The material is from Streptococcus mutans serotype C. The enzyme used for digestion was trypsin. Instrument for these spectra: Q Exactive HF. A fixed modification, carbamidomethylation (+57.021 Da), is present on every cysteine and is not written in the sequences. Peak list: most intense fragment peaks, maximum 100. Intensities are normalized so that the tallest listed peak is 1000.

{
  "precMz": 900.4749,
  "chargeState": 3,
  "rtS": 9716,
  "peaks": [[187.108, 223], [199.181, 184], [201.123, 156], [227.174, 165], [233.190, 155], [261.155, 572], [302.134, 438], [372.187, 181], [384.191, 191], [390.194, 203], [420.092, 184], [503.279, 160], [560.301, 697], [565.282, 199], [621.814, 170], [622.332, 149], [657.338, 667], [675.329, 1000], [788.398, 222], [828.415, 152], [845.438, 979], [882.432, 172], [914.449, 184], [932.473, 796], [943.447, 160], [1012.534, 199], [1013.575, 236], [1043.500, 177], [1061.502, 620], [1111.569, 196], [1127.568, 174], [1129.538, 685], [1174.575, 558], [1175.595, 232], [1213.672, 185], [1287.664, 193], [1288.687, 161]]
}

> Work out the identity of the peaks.
187.108 b2, 199.181 internal LL-CO, 227.174 internal LL, 261.155 y2, 302.134 b3, 372.187 y3-H2O, 390.194 y3, 503.279 y4, 560.301 y5, 675.329 y6, 788.398 y7, 828.415 y8-NH3, 845.438 y8, 914.449 y9-H2O, 932.473 y9, 1043.500 y10-H2O, 1061.502 y10, 1129.538 b11, 1174.575 y11, 1287.664 y12

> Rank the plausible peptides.
SVDPTANPYLALAVLLESGLDGIENK (confidence 99%)

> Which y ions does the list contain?
y2, y3, y4, y5, y6, y7, y8, y9, y10, y11 and y12.

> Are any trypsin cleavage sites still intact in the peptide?
No missed sites.

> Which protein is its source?
Glutamine synthetase (glnA, A0AAX1K149), residues 340 to 365.

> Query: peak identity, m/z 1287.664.
You are looking at y12 at m/z 1287.664, which corresponds to the last 12 residues (LLESGLDGIENK), charge 1+.